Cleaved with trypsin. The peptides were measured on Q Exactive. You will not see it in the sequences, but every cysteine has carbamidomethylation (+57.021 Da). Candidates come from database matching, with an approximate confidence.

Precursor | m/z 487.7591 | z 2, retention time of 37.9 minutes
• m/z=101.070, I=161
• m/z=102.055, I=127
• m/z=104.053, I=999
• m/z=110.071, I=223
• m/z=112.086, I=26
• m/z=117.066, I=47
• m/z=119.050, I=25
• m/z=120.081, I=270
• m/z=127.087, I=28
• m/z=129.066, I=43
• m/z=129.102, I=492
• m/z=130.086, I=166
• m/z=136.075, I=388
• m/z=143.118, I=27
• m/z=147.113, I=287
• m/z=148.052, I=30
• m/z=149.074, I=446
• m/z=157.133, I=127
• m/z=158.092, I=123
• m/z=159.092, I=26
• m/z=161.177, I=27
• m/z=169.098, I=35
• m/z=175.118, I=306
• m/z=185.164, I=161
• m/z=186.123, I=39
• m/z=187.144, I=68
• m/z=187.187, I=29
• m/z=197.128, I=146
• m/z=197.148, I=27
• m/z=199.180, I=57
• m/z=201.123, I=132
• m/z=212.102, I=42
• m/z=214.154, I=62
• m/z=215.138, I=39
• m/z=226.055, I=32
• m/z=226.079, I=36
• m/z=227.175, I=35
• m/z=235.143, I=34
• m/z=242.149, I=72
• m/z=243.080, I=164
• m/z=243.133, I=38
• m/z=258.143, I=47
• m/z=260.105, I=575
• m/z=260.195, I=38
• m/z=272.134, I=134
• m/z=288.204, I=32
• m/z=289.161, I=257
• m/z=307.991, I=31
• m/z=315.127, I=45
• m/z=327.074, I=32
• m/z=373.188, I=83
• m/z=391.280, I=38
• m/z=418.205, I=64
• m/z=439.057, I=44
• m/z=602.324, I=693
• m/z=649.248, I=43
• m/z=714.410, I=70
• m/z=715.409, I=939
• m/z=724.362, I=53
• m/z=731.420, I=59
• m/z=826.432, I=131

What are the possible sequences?
MQLIAENR (near certain)

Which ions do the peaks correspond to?
101.070 [imm(Q)]; 102.055 [imm(E)]; 104.053 [imm(M)]; 112.086 [imm(R-NH3)]; 158.092 [y1-NH3]; 175.118 [y1]; 199.180 [LI-CO internal]; 214.154 [QL-CO internal]; 227.175 [LI internal]; 242.149 [QL internal]; 243.080 [b2-NH3]; 260.105 [b2]; 272.134 [y2-NH3]; 289.161 [y2]; 315.127 [AEN internal]; 373.188 [b3]; 418.205 [y3]; 602.324 [y5]; 715.409 [y6]; 826.432 [y7-NH3]